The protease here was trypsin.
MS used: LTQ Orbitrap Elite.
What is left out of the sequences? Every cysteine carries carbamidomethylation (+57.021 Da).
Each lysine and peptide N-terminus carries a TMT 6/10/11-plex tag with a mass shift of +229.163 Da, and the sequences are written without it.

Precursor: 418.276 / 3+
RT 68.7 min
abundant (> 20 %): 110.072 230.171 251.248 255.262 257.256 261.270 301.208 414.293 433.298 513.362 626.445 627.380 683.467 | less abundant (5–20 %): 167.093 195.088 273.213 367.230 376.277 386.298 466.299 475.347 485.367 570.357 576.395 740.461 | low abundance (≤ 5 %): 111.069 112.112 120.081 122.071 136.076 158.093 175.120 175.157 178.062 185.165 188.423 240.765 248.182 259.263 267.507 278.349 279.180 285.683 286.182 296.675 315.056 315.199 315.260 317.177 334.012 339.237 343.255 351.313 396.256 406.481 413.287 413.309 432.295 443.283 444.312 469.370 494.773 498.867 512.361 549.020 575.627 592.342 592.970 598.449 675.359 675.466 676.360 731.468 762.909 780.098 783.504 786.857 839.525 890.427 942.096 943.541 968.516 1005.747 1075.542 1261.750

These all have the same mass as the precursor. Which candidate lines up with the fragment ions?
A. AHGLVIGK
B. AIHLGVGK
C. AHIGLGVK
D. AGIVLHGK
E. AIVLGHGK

E.

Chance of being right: 99%
Annotated peaks: 110.07 -> H immonium, 167.09 -> internal GH-CO, 195.09 -> internal GH, 230.17 -> cleaved tag, 273.21 -> a1, 285.68 -> y3++, 301.21 -> b1, 376.28 -> y1, 386.30 -> a2, 414.29 -> b2, 433.30 -> y2, 485.37 -> a3, 513.36 -> b3, 570.36 -> y3, 598.45 -> a4, 626.45 -> b4, 627.38 -> y4, 683.47 -> b5, 740.46 -> y5, 839.53 -> y6